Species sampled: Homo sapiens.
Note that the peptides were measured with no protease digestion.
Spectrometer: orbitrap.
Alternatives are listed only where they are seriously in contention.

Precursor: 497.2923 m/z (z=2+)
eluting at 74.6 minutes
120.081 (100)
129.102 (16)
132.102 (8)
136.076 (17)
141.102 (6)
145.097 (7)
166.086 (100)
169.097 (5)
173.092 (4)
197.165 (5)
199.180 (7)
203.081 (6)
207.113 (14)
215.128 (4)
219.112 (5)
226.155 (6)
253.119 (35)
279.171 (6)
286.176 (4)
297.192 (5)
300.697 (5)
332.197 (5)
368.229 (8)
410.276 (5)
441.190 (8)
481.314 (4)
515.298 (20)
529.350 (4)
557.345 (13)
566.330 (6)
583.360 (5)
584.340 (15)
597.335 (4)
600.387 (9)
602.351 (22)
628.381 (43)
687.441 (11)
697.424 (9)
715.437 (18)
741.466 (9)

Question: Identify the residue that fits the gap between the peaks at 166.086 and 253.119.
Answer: A residue mass of 87.032, that of serine (S), matches the observed gap of 87.033.

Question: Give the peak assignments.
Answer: 120.081: imm. F, 141.102: a2, 166.086: y1, 169.097: b2, 219.112: internal AF, 226.155: internal PK, 253.119: y2, 297.192: b3, 332.197: internal AFI, 368.229: b4, 515.298: b5, 557.345: internal PKAFI, 600.387: a6, 628.381: b6, 741.466: b7

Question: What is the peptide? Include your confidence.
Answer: APKAFIISF
Estimated probability: 0.99
Not ruled out: none found

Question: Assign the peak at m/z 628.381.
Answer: Ion b6 is the peak at m/z 628.381: the first 6 residues (APKAFI), charge 1+.

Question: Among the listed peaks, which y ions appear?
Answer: y1 and y2.

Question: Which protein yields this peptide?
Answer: Phosphopantothenate--cysteine ligase (PPCS, Q9HAB8), residues 222 to 230.

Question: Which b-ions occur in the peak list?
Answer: b2, b3, b4, b5, b6 and b7.